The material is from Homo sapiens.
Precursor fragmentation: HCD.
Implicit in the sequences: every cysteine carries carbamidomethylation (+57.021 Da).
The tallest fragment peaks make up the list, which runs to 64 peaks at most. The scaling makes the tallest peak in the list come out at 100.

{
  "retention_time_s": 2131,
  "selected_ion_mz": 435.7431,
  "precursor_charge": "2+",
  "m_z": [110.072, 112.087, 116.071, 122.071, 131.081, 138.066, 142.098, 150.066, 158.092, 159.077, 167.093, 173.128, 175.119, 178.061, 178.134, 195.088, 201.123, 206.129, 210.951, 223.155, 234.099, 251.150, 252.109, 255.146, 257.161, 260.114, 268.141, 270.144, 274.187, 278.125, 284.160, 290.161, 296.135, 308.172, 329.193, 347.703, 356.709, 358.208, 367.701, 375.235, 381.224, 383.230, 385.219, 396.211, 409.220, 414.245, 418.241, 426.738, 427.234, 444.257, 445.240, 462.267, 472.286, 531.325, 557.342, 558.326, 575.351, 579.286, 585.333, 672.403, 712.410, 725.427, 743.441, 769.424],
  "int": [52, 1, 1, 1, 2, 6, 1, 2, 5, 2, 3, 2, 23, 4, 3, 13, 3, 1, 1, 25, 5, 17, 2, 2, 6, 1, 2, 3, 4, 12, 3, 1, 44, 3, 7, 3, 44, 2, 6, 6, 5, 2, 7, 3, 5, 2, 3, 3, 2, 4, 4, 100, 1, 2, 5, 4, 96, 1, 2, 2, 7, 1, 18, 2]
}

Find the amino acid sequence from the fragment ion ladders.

The precursor sits at m/z 435.7431 with charge 2+, so the neutral mass is 869.472 Da.

Stepping through the y ions from the C-terminus, beginning from water plus a proton (19.018):
y1 175.119: +156.101 = R
y2 274.187: +99.068 = V
y3 375.235: +101.048 = T
y4 462.267: +87.032 = S
y5 575.351: +113.084 = L/I
y6 712.410: +137.059 = H
y7 769.424: +57.014 = G
From the last y ion up to MH+: 101.05 = T

Beginning at a proton (1.007), read the b ions from the N-terminus:
b2 159.077: +158.070 = a mass that would fit A + S, or G + T
b3 296.135: +137.058 = H
b4 409.220: +113.085 = L/I

TGHISTVR matches; calculated mass 869.472 Da. These steps cannot tell L from I.

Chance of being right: 99%
Identified fragments: 110.072 is immonium H, 112.087 is immonium R-NH3, 131.081 is a2, 158.092 is y1-NH3, 159.077 is b2, 167.093 is internal GH-CO, 173.128 is internal IS-CO, 175.119 is y1, 195.088 is internal GH, 201.123 is internal IS, 223.155 is internal HI-CO, 251.150 is internal HI, 257.161 is y2-NH3, 268.141 is a3, 274.187 is y2, 278.125 is b3-H2O, 296.135 is b3, 308.172 is internal GHI, 347.703 is y6-H2O 2+, 356.709 is y6 2+, 358.208 is y3-NH3, 375.235 is y3, 381.224 is a4, 385.219 is y7 2+, 409.220 is b4, 426.738 is precursor-H2O 2+, 427.234 is precursor-NH3 2+, 444.257 is y4-H2O, 445.240 is y4-NH3, 462.267 is y4, 557.342 is y5-H2O, 558.326 is y5-NH3, 575.351 is y5, 579.286 is b6-H2O, 712.410 is y6, 769.424 is y7